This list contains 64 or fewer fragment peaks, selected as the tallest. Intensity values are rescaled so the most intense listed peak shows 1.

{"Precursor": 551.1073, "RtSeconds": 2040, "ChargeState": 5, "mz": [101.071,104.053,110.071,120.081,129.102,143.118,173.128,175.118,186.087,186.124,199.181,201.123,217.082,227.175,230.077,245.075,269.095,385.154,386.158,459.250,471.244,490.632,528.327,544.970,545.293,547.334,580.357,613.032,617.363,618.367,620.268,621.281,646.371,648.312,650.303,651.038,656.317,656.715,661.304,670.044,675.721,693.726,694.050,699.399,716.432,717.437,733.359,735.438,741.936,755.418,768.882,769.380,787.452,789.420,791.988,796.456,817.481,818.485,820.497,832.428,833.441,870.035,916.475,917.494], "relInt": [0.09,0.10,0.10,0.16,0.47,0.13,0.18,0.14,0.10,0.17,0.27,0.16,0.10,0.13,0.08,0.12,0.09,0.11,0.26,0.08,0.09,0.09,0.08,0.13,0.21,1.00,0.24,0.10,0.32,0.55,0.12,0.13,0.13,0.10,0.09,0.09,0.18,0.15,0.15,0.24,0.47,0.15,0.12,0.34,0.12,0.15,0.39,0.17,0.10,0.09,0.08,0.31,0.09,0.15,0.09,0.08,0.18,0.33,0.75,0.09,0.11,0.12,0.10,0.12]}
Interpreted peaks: y1 at 175.118 | y5 at 661.304 | y6 at 789.420 | y7 at 917.494 | y7^2+ at 459.250 | y12^2+ at 735.438 | y12^3+ at 490.632 | y13^2+ at 791.988 | y13^3+ at 528.327 | y14^2+ at 820.497 | y14^3+ at 547.334 | y15^2+ at 870.035 | y15^3+ at 580.357 | y16^3+ at 618.367 | y17^3+ at 656.715 | y18^3+ at 675.721 | y19^3+ at 699.399 | b2 at 227.175 | b4 at 471.244 | b6 at 656.317 | a2 at 199.181 | internal GQ at 186.087 | internal DE-CO at 217.082 | internal DN at 230.077 | internal DE at 245.075 | immonium Q at 101.071
Best candidate: LLDEGQAGDNVGLLLRGLKKEDIER (confidence 0.99)
Modifications: none | Chemical formula: C118H203N35O40 | Monoisotopic mass: 2750.4927 Da | Mass error: +2.7 ppm | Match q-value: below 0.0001 | Neutral mass: 2750.500 Da | Stretches of unproven order: D3-E4, G5-Q6, L14-L18, E21-E24

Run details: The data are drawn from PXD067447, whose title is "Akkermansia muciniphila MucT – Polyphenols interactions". The material is from Akkermansia muciniphila ATCC BAA-835. Conditions of this sample: strain: MucT (ATCC BAA-835); material: cells; medium: basal medium; treatment: vehicle control; time: 12 h. Protein digestion was performed with trypsin. These are HCD spectra acquired on Orbitrap Exploris 480.